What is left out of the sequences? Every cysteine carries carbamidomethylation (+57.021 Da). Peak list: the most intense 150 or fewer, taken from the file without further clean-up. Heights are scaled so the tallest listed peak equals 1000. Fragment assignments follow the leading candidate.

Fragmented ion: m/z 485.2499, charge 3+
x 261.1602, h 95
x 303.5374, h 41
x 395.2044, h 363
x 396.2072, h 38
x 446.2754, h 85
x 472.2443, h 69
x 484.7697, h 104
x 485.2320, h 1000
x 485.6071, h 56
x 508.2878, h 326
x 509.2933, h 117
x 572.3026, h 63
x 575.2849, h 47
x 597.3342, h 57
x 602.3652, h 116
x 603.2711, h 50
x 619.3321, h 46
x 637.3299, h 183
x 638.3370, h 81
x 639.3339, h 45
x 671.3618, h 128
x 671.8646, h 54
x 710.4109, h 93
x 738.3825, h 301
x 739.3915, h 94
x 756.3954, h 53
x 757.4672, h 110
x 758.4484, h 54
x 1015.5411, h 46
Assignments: 395.2044 y(3), 508.2878 y(4), 637.3299 y(5), 738.3825 y(6), 472.2443 b(5), 603.2711 b(6), 619.3321 y(5)-18, 575.2849 a(6), 396.2072 y(3)+i, 509.2933 y(4)+i, 638.3370 y(5)+i, 739.3915 y(6)+i
Interpretation: ATAVEMLTELGYR (prob. 0.99)
Modifications: none | Chemical formula: C63H104N16O21S | Calculated mass: 1452.7283 Da | Precursor error: -0.3 ppm | Share of listed intensity explained: 44% | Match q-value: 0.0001 | Protein: histidine kinase (MXAN_3879, Q1D5L4) | Protein positions: 610-622 | Taxon: Myxococcus xanthus | Measured neutral mass: 1452.728 Da

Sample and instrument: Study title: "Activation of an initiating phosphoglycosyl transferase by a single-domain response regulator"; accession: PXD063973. The biological material was derived from Myxococcus xanthus DK 1622. Sample conditions: strain: DK1622 background; material: cells. The digest was prepared with trypsin. Data were collected with HCD fragmentation on Orbitrap Exploris 480.